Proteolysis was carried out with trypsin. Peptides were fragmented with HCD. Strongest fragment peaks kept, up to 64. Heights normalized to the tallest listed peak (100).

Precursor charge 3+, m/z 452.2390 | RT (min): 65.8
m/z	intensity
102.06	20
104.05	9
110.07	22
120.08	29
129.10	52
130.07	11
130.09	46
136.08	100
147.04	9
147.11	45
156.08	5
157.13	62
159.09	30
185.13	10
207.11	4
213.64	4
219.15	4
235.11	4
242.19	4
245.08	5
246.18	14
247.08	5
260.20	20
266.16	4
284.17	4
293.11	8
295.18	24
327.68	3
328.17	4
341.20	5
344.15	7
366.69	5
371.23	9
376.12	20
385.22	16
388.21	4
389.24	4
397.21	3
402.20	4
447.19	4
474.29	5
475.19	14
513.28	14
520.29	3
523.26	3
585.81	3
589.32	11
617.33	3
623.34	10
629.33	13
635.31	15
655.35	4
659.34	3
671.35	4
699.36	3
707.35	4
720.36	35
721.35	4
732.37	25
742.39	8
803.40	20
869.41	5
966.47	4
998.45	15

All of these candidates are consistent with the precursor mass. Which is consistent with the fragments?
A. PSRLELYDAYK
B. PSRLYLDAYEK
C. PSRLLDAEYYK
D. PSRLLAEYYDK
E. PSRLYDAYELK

Choice E, PSRLYDAYELK. How many b and y ions does each candidate match? 5 for A, 5 for B, 5 for C, 4 for D and 13 for E.

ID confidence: 99%
Interpreted peaks:
- immonium Y, 136.08
- y1-18, 129.10
- y1-17, 130.09
- y1, 147.11
- y6-18, 720.36
- b6, 732.37
- y2, 260.20
- immonium E, 102.06
- b7, 803.40
- y10^2, 629.33
- y5, 623.34
- y3-18, 371.23
- int(YE), 293.11
- b6^2, 366.69
- b3, 341.20
- y3, 389.24
- int(AY-28), 207.11
- b8, 966.47
- b7^2, 402.20
- y6-17, 721.35
- int(AY), 235.11
- y2-18, 242.19
- y9^2, 585.81
- int(SRLY), 520.29
- b5, 617.33